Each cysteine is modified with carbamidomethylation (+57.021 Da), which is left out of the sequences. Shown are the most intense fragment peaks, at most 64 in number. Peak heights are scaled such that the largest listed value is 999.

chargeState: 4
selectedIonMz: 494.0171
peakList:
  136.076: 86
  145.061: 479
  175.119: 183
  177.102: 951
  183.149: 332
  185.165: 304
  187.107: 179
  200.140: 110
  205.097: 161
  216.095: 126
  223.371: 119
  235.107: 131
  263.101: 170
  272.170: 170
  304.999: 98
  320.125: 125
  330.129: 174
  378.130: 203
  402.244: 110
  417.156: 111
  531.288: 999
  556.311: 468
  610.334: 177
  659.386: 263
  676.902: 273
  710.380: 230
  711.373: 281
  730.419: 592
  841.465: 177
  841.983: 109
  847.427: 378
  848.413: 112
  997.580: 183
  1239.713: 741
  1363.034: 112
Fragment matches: 145.061 b2, 175.119 y1, 177.102 GF-CO internal, 200.140 AK internal, 205.097 GF internal, 235.107 FD-CO internal, 263.101 FD internal, 320.125 GFD internal, 330.129 DDV internal, 378.130 FDD internal, 402.244 y3, 531.288 y4, 556.311 y10++, 610.334 y16+++, 659.386 y5, 676.902 y12++, 730.419 y6, 841.465 y15++, 997.580 y9, 1239.713 y11
Peptide call: SGFDDVIKNGPIAKEQVR (confidence 99%)
Elemental formula: C86H141N25O28 | Theoretical neutral mass: 1972.0378 Da | Precursor error: +0.8 ppm | Explained intensity: 71% | Bond coverage: 11 of 17 | Protein: Elongation factor 2 (fusA, A0A060HQK7) | Position in protein: 595-612

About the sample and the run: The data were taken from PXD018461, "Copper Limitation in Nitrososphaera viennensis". This sample is of Nitrososphaera viennensis EN76 origin. The protease here was trypsin. The mass spectrometer was Q Exactive Plus. Multiply charged fragments may be listed at their singly charged m/z, since the data were charge-deconvoluted.